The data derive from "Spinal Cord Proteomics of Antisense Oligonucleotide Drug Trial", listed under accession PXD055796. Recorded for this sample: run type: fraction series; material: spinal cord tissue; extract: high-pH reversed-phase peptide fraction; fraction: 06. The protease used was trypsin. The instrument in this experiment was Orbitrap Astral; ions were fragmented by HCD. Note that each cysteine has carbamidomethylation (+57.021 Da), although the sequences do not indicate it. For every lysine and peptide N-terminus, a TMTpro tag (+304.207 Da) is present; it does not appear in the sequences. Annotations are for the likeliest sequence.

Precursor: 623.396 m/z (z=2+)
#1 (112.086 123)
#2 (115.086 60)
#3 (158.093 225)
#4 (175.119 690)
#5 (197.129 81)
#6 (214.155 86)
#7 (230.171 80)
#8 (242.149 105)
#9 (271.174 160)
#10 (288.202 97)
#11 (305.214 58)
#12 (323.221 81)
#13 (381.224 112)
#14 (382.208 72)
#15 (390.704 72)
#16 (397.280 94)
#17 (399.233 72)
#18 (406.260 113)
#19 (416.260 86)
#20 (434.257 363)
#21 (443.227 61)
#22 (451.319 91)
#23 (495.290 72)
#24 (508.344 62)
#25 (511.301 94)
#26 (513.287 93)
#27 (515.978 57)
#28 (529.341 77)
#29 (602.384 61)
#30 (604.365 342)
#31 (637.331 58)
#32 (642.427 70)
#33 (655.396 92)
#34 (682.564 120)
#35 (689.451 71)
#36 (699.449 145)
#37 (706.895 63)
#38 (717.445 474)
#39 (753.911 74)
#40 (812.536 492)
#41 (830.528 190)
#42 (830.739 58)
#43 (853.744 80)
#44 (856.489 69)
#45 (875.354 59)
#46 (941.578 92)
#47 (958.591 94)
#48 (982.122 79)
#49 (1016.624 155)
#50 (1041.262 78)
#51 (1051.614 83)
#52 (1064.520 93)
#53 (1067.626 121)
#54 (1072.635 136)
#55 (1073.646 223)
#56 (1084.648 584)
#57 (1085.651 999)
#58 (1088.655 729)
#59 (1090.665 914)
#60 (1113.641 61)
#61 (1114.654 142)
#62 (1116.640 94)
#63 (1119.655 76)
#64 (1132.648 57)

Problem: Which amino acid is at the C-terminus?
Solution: The residue is arginine (R).

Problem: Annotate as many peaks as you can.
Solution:
  112.086 Imm-R-NH3
  158.093 y1-NH3
  175.119 y1
  271.174 y2-NH3
  288.202 y2
  305.214 intact tag
  397.280 internal LGLL
  399.233 y3-NH3
  406.260 a1
  416.260 y3
  434.257 b1
  529.341 y4
  604.365 b3
  642.427 y5
  689.451 a4
  699.449 y6
  717.445 b4
  812.536 y7
  830.528 b5
  958.591 b6

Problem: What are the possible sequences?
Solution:
* ELGLLQLR | very strong, 99%

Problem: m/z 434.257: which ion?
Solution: The identity of the m/z 434.257 peak is b1: the first residue (E), charge 1+.

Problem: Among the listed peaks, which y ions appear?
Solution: y1, y2, y3, y4, y5, y6 and y7.

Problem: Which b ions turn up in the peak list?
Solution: b1, b3, b4, b5 and b6.